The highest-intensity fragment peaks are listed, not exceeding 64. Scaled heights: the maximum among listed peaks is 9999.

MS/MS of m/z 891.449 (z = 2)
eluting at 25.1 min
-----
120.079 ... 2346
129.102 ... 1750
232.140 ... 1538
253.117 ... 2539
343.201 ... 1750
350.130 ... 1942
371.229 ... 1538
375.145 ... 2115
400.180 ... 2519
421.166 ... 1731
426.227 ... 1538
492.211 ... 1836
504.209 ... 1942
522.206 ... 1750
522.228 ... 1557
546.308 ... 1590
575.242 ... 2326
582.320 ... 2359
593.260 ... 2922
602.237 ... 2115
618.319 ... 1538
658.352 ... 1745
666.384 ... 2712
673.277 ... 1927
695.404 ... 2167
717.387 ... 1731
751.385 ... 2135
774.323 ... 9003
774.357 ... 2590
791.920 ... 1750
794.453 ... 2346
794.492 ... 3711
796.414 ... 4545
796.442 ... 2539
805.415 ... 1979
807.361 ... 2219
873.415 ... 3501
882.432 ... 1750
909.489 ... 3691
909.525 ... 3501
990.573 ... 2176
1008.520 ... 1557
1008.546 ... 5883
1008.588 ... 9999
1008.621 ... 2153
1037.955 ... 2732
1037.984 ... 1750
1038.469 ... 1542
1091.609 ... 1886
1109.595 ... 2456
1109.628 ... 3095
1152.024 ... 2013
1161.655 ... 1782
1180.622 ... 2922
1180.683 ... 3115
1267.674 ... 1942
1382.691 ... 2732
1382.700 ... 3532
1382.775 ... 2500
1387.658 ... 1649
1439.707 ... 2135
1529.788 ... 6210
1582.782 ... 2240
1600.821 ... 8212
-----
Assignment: DVKPENILVTASDFAY
Probability: 0.99
Formula: C81H124N18O27; Calculated monoisotopic mass: 1780.8883 Da; Cleavages seen: 10 of 15; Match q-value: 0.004; Specificity: one end was not made by the enzyme; Order not shown by the fragments: D1-K3, P4-I7
Peak labels:
-----
120.079 ... 2346 "immonium F"
129.102 ... 1750 "?"
232.140 ... 1538 "?"
253.117 ... 2539 "y2+"
343.201 ... 1750 "b3+"
350.130 ... 1942 "internal SDF"
371.229 ... 1538 "?"
375.145 ... 2115 "internal TASD"
400.180 ... 2519 "y3+"
421.166 ... 1731 "internal ASDF"
426.227 ... 1538 "?"
492.211 ... 1836 "?"
504.209 ... 1942 "?"
522.206 ... 1750 "?"
522.228 ... 1557 "?"
546.308 ... 1590 "b10-H2O++"
575.242 ... 2326 "?"
582.320 ... 2359 "b11-NH3++"
593.260 ... 2922 "?"
602.237 ... 2115 "y5+"
618.319 ... 1538 "?"
658.352 ... 1745 "?"
666.384 ... 2712 "internal PENILV"
673.277 ... 1927 "y6+"
695.404 ... 2167 "?"
717.387 ... 1731 "?"
751.385 ... 2135 "?"
774.323 ... 9003 "y7+"
774.357 ... 2590 "?"
791.920 ... 1750 "b15-H2O++"
794.453 ... 2346 "?"
794.492 ... 3711 "?"
796.414 ... 4545 "b7+"
796.442 ... 2539 "?"
805.415 ... 1979 "?"
807.361 ... 2219 "?"
873.415 ... 3501 "y8+"
882.432 ... 1750 "precursor-H2O++"
909.489 ... 3691 "b8+"
909.525 ... 3501 "?"
990.573 ... 2176 "b9-H2O+"
1008.520 ... 1557 "?"
1008.546 ... 5883 "?"
1008.588 ... 9999 "b9+"
1008.621 ... 2153 "?"
1037.955 ... 2732 "?"
1037.984 ... 1750 "?"
1038.469 ... 1542 "?"
1091.609 ... 1886 "b10-H2O+"
1109.595 ... 2456 "?"
1109.628 ... 3095 "b10+"
1152.024 ... 2013 "?"
1161.655 ... 1782 "?"
1180.622 ... 2922 "?"
1180.683 ... 3115 "b11+"
1267.674 ... 1942 "b12+"
1382.691 ... 2732 "?"
1382.700 ... 3532 "b13+"
1382.775 ... 2500 "?"
1387.658 ... 1649 "?"
1439.707 ... 2135 "y13+"
1529.788 ... 6210 "b14+"
1582.782 ... 2240 "b15-H2O+"
1600.821 ... 8212 "b15+"
-----

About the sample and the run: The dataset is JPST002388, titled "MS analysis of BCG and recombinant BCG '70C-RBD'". Recorded for this sample: organism: Mycobacterium bovis BCG; medium: Sauton medium; extract: SDS-PAGE gel band, in-gel trypsin digest. Digestion protease: trypsin. Analysis was carried out on TripleTOF 5600.